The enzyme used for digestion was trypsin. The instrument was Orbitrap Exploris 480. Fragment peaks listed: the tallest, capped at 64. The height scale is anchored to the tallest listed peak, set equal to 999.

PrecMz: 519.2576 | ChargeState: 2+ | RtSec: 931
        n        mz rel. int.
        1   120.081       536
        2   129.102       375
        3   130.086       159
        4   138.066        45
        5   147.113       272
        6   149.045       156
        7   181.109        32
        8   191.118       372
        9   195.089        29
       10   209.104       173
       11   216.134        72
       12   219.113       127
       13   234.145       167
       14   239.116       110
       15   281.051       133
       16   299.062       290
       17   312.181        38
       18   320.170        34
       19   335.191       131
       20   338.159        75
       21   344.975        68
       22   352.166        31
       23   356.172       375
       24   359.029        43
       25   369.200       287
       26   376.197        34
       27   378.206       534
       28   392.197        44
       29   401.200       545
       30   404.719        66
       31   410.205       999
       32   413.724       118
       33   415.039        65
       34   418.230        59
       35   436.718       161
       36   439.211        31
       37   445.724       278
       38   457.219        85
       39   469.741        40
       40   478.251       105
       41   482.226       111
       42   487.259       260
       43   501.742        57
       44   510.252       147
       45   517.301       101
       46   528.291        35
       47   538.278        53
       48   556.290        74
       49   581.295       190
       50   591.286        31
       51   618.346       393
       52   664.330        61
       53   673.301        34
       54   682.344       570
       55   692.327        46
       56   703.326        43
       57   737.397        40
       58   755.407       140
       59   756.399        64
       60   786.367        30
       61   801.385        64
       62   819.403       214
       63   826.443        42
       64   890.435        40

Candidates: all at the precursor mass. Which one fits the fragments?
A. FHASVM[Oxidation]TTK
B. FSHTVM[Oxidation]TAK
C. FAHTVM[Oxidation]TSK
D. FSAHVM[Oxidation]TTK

FAHTVM[Oxidation]TSK, choice C. Matched b and y ion counts: 5 for A, 3 for B, 16 for C and 3 for D.

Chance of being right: 0.99
Fragment ions: 147.113 [y1] | 234.145 [y2] | 335.191 [y3] | 482.226 [y4] | 581.295 [y5] | 682.344 [y6] | 819.403 [y7] | 410.205 [y7++] | 890.435 [y8] | 445.724 [y8++] | 219.113 [b2] | 356.172 [b3] | 457.219 [b4] | 556.290 [b5] | 703.326 [b6] | 352.166 [b6++] | 129.102 [y1-H2O] | 130.086 [y1-NH3] | 216.134 [y2-H2O] | 418.230 [y4-CH4SO] | 517.301 [y5-CH4SO] | 618.346 [y6-CH4SO] | 664.330 [y6-H2O] | 755.407 [y7-CH4SO] | 801.385 [y7-H2O] | 378.206 [y7-CH4SO++] | 401.200 [y7-H2O++] | 826.443 [y8-CH4SO] | 413.724 [y8-CH4SO++] | 436.718 [y8-H2O++] | 338.159 [b3-H2O] | 439.211 [b4-H2O] | 538.278 [b5-H2O] | 786.367 [b7-H2O] | 191.118 [a2] | 528.291 [a5] | 487.259 [parent-CH4SO++] | 510.252 [parent-H2O++] | 181.109 [int AH-CO] | 209.104 [int AH] | 239.116 [int HT] | 120.081 [imm(F)]